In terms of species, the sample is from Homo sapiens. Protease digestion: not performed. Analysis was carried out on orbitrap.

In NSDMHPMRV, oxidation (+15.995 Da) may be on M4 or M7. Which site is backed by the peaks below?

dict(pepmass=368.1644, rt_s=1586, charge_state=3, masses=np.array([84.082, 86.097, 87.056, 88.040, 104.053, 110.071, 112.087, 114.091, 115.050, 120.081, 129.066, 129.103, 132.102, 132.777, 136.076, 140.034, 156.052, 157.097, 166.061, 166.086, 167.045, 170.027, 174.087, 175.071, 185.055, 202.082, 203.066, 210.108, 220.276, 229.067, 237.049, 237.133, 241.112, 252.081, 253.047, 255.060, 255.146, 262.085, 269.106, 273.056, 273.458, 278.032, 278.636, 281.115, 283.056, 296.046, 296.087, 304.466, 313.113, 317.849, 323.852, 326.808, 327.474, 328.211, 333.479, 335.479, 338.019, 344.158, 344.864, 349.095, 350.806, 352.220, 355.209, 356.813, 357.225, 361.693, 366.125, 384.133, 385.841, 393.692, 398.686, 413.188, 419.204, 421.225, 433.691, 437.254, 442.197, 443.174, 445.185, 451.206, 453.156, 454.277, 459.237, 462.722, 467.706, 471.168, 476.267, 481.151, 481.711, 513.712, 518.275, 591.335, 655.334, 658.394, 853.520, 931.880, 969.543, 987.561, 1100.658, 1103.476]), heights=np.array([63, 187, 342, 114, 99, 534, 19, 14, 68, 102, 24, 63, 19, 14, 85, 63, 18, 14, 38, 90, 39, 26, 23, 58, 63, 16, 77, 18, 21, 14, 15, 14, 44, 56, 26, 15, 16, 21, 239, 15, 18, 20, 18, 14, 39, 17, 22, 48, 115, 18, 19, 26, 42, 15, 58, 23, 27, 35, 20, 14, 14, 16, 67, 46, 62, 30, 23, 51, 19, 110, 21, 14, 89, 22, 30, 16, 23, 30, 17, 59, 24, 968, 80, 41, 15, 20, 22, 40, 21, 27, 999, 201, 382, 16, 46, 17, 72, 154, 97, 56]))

Evidence: y3 at 421.225, y4 at 518.275 and y5 at 655.334. Fits M7. Does not fit M4. It sits on M7: NSDMHPM[+15.9949]RV.

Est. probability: 0.99
Peak labels:
87.056: a1
88.040: imm. D
104.053: imm. M
110.071: imm. H
112.087: imm. R-17
174.087: a2
185.055: b2-17
202.082: b2
357.225: y3-64
361.693: y6-64^2
384.133: internal-DMH
393.692: y6^2
419.204: y7-64^2
421.225: y3
442.197: y7-18^2
451.206: y7^2
454.277: y4-64
471.168: internal-SDMH
518.275: y4
591.335: y5-64
655.334: y5